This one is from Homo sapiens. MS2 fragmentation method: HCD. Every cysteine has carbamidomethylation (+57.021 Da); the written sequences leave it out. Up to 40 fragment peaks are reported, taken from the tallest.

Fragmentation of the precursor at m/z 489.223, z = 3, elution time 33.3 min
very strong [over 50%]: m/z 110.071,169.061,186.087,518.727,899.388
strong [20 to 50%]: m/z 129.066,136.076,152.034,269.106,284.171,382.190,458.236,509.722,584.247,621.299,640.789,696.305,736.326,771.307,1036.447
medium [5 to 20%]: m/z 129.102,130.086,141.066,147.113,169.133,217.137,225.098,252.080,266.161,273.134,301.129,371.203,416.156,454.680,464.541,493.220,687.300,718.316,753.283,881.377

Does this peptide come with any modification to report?
No, nothing to report.

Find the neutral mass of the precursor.
Neutral mass: 1464.647 Da; formula: (m/z − 1.00728) × 3.

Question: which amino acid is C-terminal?
Lysine, written K.

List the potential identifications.
1. GQLMHYDYSSHK - 99%

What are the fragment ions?
ion	m/z
y8++	518.727
immonium H	110.071
y7	899.388
b2	186.087
b2-NH3	169.061
immonium Y	136.076
y6	736.326
internal MH	269.106
y10++	640.789
y5	621.299
y9++	584.247
y11-NH3++	696.305
y4	458.236
internal LMH	382.190
y8-H2O++	509.722
y8	1036.447
y2	284.171
y7-H2O	881.377
y2-H2O	266.161
y1	147.113
y3	371.203
internal HY	301.129
y1-H2O	129.102
internal SH	225.098
internal HYD	416.156
y1-NH3	130.086
internal HY-CO	273.134
y6-H2O	718.316

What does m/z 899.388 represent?
Peak at m/z 899.388, assigned y7: the last 7 residues (YDYSSHK), charge 1+.

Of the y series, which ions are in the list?
y1, y2, y3, y4, y5, y6, y7, y8, y9 and y10.

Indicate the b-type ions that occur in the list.
b2.